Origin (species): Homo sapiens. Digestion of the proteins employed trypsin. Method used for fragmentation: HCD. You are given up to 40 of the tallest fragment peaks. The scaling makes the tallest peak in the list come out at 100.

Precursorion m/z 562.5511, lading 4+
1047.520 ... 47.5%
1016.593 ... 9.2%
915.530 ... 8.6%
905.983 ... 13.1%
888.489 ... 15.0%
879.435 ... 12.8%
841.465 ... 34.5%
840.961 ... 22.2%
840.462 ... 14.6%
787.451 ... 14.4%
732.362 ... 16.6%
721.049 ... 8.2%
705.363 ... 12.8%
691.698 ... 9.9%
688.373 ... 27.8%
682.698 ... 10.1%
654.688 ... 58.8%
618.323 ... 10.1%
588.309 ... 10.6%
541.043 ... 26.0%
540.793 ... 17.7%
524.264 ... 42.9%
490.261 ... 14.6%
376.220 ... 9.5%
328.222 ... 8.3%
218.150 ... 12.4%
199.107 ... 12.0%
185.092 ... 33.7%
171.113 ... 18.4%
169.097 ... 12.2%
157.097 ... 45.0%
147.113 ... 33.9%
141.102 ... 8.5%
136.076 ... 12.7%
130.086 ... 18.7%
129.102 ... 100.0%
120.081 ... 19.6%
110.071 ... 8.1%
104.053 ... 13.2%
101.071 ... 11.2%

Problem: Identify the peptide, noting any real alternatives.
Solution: SPTPRVYGTIKPAFNQNSAAK, 99%

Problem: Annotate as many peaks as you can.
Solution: {"101.071": "imm. Q", "120.081": "imm. F", "129.102": "y1-18", "130.086": "y1-17", "136.076": "imm. Y", "141.102": "internal PA-28", "147.113": "y1", "157.097": "a2", "169.097": "internal PA", "171.113": "internal PT-28", "185.092": "b2", "199.107": "internal PT", "218.150": "y2", "376.220": "y4", "490.261": "y5", "524.264": "y10(2+)", "540.793": "y20(4+)", "541.043": "y20(4+)+i", "588.309": "y11(2+)", "618.323": "y6", "654.688": "y18(3+)", "688.373": "y19(3+)", "732.362": "y7", "879.435": "y8", "1047.520": "y10"}